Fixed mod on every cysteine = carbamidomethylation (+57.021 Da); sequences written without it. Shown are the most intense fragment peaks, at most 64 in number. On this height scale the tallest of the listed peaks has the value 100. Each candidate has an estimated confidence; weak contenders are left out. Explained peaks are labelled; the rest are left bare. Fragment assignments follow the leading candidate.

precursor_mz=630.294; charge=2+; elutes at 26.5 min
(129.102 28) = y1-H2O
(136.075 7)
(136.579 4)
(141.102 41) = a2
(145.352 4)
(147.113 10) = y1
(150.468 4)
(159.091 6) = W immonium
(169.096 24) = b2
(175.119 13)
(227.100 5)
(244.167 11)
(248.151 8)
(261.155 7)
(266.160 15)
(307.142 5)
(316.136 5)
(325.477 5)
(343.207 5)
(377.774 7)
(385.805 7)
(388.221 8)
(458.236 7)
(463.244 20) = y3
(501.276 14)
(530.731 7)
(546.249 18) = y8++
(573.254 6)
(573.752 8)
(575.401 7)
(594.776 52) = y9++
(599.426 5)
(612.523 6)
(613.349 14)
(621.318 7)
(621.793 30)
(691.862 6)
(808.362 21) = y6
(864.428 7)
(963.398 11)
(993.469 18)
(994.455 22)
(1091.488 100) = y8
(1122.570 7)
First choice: APPWTEDCRK (confident)
Formula: C54H82N16O17S | Theoretical neutral mass: 1258.5765 Da | Explained intensity: 51% | Bonds covered: 5 of 9 | Protein: Acid ceramidase (ASAH1, Q13510) | Organism: Homo sapiens | Neutral mass: 1258.573 Da | Specificity: one end was not made by the enzyme | Residues whose order the peaks leave open: P3-W4, T5-D7, C8-R9

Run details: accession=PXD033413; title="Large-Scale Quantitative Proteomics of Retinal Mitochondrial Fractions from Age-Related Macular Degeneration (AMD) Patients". Sample from Homo sapiens. Recorded for this sample: material: retinal pigment epithelium, organelle-enriched fraction; clinical group: early AMD (Minnesota Grading System stage 2). Digestion of the proteins employed trypsin. Data acquired on Orbitrap Fusion Lumos.